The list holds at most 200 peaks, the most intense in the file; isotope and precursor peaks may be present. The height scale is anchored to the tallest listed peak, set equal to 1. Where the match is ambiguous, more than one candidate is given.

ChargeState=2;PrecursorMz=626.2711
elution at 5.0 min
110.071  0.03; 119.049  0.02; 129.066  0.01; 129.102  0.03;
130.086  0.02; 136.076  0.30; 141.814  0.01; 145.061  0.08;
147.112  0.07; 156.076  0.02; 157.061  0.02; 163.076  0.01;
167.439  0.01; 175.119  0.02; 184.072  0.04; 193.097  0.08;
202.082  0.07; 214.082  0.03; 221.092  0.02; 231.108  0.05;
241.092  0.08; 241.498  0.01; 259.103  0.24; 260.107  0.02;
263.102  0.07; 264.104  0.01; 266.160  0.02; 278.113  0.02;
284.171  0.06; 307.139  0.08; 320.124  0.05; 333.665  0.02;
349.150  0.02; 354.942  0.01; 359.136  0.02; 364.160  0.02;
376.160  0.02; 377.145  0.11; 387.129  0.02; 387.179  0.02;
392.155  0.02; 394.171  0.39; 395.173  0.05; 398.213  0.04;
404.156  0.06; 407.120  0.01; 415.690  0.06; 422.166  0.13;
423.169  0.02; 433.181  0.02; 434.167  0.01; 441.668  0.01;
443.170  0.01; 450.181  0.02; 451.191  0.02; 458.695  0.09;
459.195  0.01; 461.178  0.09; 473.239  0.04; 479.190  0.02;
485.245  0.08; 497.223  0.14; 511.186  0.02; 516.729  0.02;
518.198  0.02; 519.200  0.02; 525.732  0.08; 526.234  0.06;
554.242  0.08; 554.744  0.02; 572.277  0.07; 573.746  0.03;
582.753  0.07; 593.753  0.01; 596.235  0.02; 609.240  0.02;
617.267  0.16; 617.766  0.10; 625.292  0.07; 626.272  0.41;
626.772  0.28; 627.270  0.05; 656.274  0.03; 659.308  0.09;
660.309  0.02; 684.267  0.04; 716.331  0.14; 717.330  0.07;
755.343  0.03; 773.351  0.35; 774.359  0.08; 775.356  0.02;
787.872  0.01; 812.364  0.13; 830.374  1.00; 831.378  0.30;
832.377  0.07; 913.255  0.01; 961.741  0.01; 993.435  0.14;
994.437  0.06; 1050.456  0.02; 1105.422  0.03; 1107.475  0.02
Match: SGGGYGGGSSSGGHK
How sure: confident
Molecular formula: C49H74N18O21
Monoisotopic mass: 1250.5276 Da
Cleavages seen: 13 of 14
Protein match: Keratin, type I cytoskeletal 10 (KRT10, P13645)
Organism: Homo sapiens
Measured neutral mass: 1250.528 Da
Residues whose order the peaks leave open: none
Fragment annotation:
  110.071 H immonium
  129.102 y1-H2O
  130.086 y1-NH3
  136.076 Y immonium
  145.061 b2
  147.112 y1
  184.072 b3-H2O
  193.097 internal-GY-CO
  202.082 b3
  221.092 internal-GY
  231.108 a4
  241.092 b4-H2O
  259.103 b4
  260.107 b4 isotope
  266.160 y2-H2O
  278.113 internal-GGY
  284.171 y2
  387.179 y9++
  394.171 a5
  395.173 a5 isotope
  398.213 y4
  404.156 b5-H2O
  415.690 y10++
  422.166 b5
  423.169 b5 isotope
  451.191 a6
  461.178 b6-H2O
  479.190 b6
  485.245 y5
  497.223 y11++
  516.729 y12-H2O++
  518.198 b7-H2O
  525.732 y12++
  526.234 y12++ isotope
  554.242 y13++
  554.744 y13++ isotope
  572.277 y6
  573.746 y14-H2O++
  582.753 y14++
  617.267 parent-H2O++
  617.766 parent-H2O++ isotope
  626.272 parent++
  626.772 parent++ isotope
  627.270 parent++ 2nd isotope
  659.308 y7
  660.309 y7 isotope
  716.331 y8
  717.330 y8 isotope
  755.343 y9-H2O
  773.351 y9
  774.359 y9 isotope
  775.356 y9 2nd isotope
  812.364 y10-H2O
  830.374 y10
  831.378 y10 isotope
  832.377 y10 2nd isotope
  993.435 y11
  994.437 y11 isotope
  1050.456 y12
  1105.422 b14
  1107.475 y13

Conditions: The sample analysed here came from Homo sapiens. Recorded for this sample: method: Q Exactive, nanoUPLC C18, data-dependent MS/MS; material: archaeological dental calculus; extract: FASP tryptic peptides. Method used for fragmentation: HCD.